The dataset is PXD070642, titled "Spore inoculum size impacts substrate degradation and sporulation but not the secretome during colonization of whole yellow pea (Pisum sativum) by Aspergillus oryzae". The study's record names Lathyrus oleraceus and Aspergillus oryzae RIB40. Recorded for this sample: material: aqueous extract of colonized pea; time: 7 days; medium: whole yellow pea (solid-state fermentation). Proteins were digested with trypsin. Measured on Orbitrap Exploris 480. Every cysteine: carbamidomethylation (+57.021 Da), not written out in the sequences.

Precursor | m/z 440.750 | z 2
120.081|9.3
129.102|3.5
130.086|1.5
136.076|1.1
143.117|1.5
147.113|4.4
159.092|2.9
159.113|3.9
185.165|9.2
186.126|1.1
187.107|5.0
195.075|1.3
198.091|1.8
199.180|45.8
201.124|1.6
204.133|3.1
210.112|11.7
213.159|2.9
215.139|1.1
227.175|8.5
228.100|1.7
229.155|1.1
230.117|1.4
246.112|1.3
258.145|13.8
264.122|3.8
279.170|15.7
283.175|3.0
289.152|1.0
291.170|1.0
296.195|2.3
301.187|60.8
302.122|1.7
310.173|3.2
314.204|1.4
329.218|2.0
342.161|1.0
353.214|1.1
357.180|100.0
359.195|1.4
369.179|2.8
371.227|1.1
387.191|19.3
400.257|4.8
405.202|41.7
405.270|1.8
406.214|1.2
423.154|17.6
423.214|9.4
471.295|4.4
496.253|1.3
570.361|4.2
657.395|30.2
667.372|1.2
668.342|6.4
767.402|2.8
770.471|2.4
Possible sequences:
#1 IVATWYK (90%)
Modified residues: none; Elemental formula: C44H65N9O10; Bond coverage: 5 of 6; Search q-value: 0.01; Measured neutral mass: 879.485 Da
Fragment annotation: 129.102 is y(1)-H2O+, 130.086 is y(1)-NH3+, 136.076 is immonium Y, 147.113 is y(1)+, 159.092 is immonium W, 185.165 is a(2)+, 213.159 is b(2)+, 310.173 is y(2)+, 496.253 is y(3)+, 668.342 is y(5)+, 767.402 is y(6)+